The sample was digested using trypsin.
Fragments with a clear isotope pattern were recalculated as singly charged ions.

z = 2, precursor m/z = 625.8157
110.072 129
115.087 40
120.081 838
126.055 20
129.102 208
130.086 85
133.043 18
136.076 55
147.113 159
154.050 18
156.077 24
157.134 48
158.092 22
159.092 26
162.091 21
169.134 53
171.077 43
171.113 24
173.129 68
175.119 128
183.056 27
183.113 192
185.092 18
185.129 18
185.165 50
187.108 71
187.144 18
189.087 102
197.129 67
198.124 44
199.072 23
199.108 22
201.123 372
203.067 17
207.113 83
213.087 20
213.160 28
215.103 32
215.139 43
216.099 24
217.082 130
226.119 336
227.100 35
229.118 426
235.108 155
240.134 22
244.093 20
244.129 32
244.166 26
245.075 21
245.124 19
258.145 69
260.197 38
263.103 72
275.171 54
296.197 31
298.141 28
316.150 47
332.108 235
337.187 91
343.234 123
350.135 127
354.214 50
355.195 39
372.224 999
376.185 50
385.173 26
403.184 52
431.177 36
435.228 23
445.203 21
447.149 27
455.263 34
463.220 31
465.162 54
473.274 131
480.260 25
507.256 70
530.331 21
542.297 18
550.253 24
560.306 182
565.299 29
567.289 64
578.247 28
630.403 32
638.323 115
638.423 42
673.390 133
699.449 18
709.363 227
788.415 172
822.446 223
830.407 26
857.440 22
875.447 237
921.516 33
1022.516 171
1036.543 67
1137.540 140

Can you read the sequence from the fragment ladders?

The precursor's neutral mass is 1249.617 Da, given m/z 625.8157 and charge 2+.

Stepping through the y ions from the C-terminus, beginning from water plus a proton (19.018):
y1 147.113: +128.095 = K
y2 275.171: +128.058 = Q
y3 372.224: +97.053 = P
y4 473.274: +101.050 = T
y5 560.306: +87.032 = S
y6 673.390: +113.084 = L/I
y7 788.415: +115.025 = D
y8 875.447: +87.032 = S
y9 1022.516: +147.069 = F
y10 1137.540: +115.024 = D
From the last y ion to the intact peptide (MH+): 113.08 = L/I

Stepping through the b ions from the N-terminus, beginning from a proton (1.007):
b2 229.118: +228.111 = a gap that fits D + L/I, or E + V, or M + P (order open)
b3 376.185: +147.067 = F
b4 463.220: +87.035 = S
b5 578.247: +115.027 = D

The match is the peptide IDFSDISTPQK. Its calculated mass is 1249.619 Da. The ladders do not distinguish L from I.

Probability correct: 0.99
Fragment assignments: y1 = 147.11, y2 = 275.17, y3 = 372.22, y4 = 473.27, y5 = 560.31, y6 = 673.39, y7 = 788.42, y8 = 875.45, y9 = 1022.52, y10 = 1137.54, b2 = 229.12, b3 = 376.19, b4 = 463.22, b5 = 578.25, y1-H2O = 129.10, y1-NH3 = 130.09, y2-NH3 = 258.15, y3-H2O = 354.21, y3-NH3 = 355.20, y4-H2O = 455.26, y5-H2O = 542.30, y8-H2O = 857.44, a2 = 201.12, a5 = 550.25, int(ST-H2O) = 171.08, int(TP-CO) = 171.11, int(ST) = 189.09, int(PQ-CO) = 198.12, int(TP) = 199.11, int(SD) = 203.07, int(FS-CO) = 207.11, int(PQ) = 226.12, int(FS) = 235.11, int(DF) = 263.10, int(SDI-H2O) = 298.14, int(SDI) = 316.15, int(DFS) = 350.14, int(SDIS) = 403.18, int(DFSD) = 465.16, F immonium = 120.08